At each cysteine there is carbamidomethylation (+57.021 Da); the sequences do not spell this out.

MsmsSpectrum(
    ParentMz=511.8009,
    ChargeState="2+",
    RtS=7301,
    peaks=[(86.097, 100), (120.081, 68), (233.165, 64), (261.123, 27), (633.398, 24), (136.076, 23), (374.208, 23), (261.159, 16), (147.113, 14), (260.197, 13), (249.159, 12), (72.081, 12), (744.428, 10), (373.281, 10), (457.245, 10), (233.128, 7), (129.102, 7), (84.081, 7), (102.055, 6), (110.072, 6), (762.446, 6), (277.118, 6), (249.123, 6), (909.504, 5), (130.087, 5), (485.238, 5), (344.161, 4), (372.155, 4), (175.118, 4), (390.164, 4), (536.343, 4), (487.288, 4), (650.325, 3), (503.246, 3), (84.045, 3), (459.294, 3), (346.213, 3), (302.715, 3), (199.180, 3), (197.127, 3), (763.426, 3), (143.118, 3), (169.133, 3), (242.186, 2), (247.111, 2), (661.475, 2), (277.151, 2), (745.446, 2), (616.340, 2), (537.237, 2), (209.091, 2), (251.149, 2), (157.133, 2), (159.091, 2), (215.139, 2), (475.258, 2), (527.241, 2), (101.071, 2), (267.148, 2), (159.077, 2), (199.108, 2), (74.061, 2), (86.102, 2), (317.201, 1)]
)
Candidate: LFEPYILK
Confidence: very strong
Mods: none
Elemental formula: C52H79N9O12
Precursor mass error: +2.4 ppm
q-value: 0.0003
Observed mass: 1021.587 Da
Order taken from the database: none
Peak identities:
immonium L/I: 86.097
immonium F: 120.081
a2: 233.165
int. PY: 261.123
y5: 633.398
immonium Y: 136.076
int. PYI: 374.208
b2: 261.159
y1: 147.113
y2: 260.197
y6-H2O: 744.428
y3: 373.281
int. PY-CO: 233.128
y1-H2O: 129.102
immonium K-NH3: 84.081
immonium E: 102.055
y6: 762.446
int. FE: 277.118
int. FE-CO: 249.123
y7: 909.504
y1-NH3: 130.087
int. EPY-H2O: 372.155
int. EPY: 390.164
y4: 536.343
int. PYIL: 487.288
b5: 650.325
immonium E-H2O: 84.045
y2-H2O: 242.186
int. FEPY: 537.237
y5 2+: 317.201

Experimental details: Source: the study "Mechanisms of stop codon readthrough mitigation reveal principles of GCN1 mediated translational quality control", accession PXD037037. Species in the dataset: Caenorhabditis elegans and Homo sapiens. Proteins were digested with trypsin. Mass spectrometer: Q Exactive HF. Fragmentation method: HCD.